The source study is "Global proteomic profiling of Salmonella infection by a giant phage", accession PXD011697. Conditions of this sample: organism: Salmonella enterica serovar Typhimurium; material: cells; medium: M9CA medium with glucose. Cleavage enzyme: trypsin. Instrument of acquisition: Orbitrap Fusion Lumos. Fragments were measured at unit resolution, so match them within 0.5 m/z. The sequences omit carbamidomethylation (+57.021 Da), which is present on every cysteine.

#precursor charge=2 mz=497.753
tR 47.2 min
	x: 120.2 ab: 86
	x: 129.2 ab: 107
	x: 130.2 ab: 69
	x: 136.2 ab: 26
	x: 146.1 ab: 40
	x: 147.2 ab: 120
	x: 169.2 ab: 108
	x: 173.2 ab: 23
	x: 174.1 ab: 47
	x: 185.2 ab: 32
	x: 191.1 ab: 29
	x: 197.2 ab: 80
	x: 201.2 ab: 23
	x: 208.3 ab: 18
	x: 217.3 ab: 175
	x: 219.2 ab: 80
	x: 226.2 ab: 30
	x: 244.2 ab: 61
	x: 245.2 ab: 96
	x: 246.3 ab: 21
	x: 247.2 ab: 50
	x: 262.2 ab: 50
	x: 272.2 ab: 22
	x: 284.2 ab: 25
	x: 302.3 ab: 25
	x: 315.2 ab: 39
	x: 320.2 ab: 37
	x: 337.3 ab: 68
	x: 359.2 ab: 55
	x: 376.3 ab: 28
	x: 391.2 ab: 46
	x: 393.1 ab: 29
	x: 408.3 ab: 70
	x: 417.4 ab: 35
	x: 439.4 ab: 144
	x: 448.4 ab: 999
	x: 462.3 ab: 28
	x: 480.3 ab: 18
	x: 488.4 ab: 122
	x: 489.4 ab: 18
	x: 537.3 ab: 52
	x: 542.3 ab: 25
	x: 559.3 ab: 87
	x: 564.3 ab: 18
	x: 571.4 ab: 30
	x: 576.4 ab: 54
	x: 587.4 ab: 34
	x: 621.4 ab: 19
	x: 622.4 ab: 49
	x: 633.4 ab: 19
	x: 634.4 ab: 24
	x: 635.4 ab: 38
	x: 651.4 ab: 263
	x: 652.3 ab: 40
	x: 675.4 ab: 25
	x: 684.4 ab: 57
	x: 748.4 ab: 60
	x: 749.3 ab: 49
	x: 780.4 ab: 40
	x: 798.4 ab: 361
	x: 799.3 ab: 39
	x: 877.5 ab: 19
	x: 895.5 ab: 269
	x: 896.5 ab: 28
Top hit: VPFNEAW[Trp->Kynurenin]K
ID confidence: 0.90
Modifications: oxidation to kynurenine on W7; Molecular formula: C47H67N11O13; Bond coverage: 7 of 7; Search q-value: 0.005; Measured neutral mass: 993.491 Da; Order not fixed by the main ion series: none
Annotated peaks:
m/z 120.2: imm(F)
m/z 129.2: y1-18
m/z 147.2: y1
m/z 169.2: a2
m/z 197.2: b2
m/z 320.2: y2-17
m/z 337.3: y2
m/z 408.3: y3
m/z 439.4: y7-18^2
m/z 448.4: y7^2
m/z 537.3: y4
m/z 559.3: a5
m/z 587.4: b5
m/z 633.4: y5-18
m/z 634.4: y5-17
m/z 651.4: y5
m/z 652.3: y5 13C
m/z 780.4: y6-18
m/z 798.4: y6
m/z 799.3: y6 13C
m/z 877.5: y7-18
m/z 895.5: y7
m/z 896.5: y7 13C